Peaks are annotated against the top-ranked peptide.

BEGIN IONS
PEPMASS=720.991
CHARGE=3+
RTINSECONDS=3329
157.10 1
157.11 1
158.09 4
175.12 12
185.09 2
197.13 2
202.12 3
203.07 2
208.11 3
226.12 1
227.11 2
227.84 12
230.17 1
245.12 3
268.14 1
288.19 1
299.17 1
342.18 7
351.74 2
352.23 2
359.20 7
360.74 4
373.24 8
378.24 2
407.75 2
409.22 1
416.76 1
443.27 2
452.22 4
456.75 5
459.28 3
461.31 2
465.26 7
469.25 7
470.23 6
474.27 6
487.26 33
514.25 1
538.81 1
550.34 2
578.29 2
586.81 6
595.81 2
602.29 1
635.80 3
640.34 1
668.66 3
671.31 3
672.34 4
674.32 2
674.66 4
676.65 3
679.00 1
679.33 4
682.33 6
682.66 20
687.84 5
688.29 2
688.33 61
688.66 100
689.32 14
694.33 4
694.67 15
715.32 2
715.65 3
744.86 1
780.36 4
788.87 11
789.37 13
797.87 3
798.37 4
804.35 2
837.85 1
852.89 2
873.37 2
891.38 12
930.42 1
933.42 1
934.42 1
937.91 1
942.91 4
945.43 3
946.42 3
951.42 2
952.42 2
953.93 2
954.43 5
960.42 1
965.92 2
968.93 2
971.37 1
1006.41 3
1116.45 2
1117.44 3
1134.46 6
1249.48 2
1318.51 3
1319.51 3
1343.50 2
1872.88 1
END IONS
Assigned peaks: 175.12 is y1 | 359.20 is y3 | 487.26 is y4 | 602.29 is y5 | 689.32 is y6 | 804.35 is y7 | 891.38 is y8 | 1006.41 is y9 | 1134.46 is y10 | 1249.48 is y11 | 461.31 is b1 | 373.24 is b3++ | 514.25 is b5++ | 635.80 is b7++ | 837.85 is b11++ | 157.11 is y1-H2O | 158.09 is y1-NH3 | 245.12 is y2-NH3 | 342.18 is y3-NH3 | 469.25 is y4-H2O | 470.23 is y4-NH3 | 671.31 is y6-H2O | 873.37 is y8-H2O | 1116.45 is y10-H2O | 1117.44 is y10-NH3 | 1318.51 is y12-H3PO4 | 407.75 is b4-H3PO4++ | 465.26 is b5-H3PO4++ | 586.81 is b7-H3PO4++ | 687.84 is b9-H3PO4++ | 788.87 is b11-H3PO4++ | 852.89 is b12-H3PO4++ | 688.33 is parent-H3PO4+++ | 715.32 is parent-NH3+++ | 157.10 is internal PS-CO | 185.09 is internal PS | 203.07 is internal DS | 226.12 is internal QP | 688.66 is parent-H3PO4+++ isotope | 715.65 is parent-NH3+++ isotope | 789.37 is b11-H3PO4++ isotope | 1319.51 is y12-H3PO4 isotope
Putative peptide: (tmtpro)-RQRS(ph)DQDSDSDQPSR - 0.99
Explained intensity: 67% | Taxon: Homo sapiens

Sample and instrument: Source species: Homo sapiens. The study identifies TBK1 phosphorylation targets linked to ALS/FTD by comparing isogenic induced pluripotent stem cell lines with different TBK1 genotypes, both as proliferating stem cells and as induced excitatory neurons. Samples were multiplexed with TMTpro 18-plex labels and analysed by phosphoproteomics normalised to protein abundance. Cell pellets lysed in guanidine HCl, reduced, alkylated, LysC/trypsin digested, TMTpro 18-plex labelled and pooled; TiO2 phosphopeptide enrichment with flow-through kept; high-pH reversed-phase fractionation; Orbitrap LC-MS/MS with HCD MS2. Sample details: method: TMTpro 18-plex, Orbitrap HCD MS2. The proteins were cleaved with trypsin. These are HCD spectra.